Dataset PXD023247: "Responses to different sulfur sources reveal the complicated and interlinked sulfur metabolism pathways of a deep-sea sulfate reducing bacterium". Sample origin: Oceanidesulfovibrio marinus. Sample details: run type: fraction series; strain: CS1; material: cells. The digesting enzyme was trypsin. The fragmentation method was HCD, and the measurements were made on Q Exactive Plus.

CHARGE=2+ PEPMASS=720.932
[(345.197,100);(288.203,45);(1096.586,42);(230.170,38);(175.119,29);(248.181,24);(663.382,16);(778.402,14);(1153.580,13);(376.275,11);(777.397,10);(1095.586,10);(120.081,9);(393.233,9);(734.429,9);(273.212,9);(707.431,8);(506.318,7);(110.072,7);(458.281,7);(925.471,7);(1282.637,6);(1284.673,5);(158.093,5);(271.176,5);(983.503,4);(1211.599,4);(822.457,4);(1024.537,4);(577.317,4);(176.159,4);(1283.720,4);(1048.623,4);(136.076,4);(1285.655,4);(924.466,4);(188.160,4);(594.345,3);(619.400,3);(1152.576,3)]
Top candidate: [+229.1629]-YLIDLW[+31.9898]K[+229.1629]
Probability: 40%
Observed mass: 1439.849 Da
Ion assignments:
[(345.197,100) = ?;(288.203,45) = ?;(1096.586,42) = ?;(230.170,38) = whole tag;(175.119,29) = ?;(248.181,24) = ?;(663.382,16) = ?;(778.402,14) = ?;(1153.580,13) = ?;(376.275,11) = y1;(777.397,10) = ?;(1095.586,10) = ?;(120.081,9) = ?;(393.233,9) = b1;(734.429,9) = b4;(273.212,9) = ?;(707.431,8) = y3;(506.318,7) = b2;(110.072,7) = ?;(458.281,7) = ?;(925.471,7) = ?;(1282.637,6) = ?;(1284.673,5) = ?;(158.093,5) = ?;(271.176,5) = ?;(983.503,4) = ?;(1211.599,4) = ?;(822.457,4) = y4;(1024.537,4) = ?;(577.317,4) = y2-NH3;(176.159,4) = ?;(1283.720,4) = ?;(1048.623,4) = y6;(136.076,4) = Y immonium;(1285.655,4) = ?;(924.466,4) = ?;(188.160,4) = ?;(594.345,3) = y2;(619.400,3) = b3;(1152.576,3) = ?]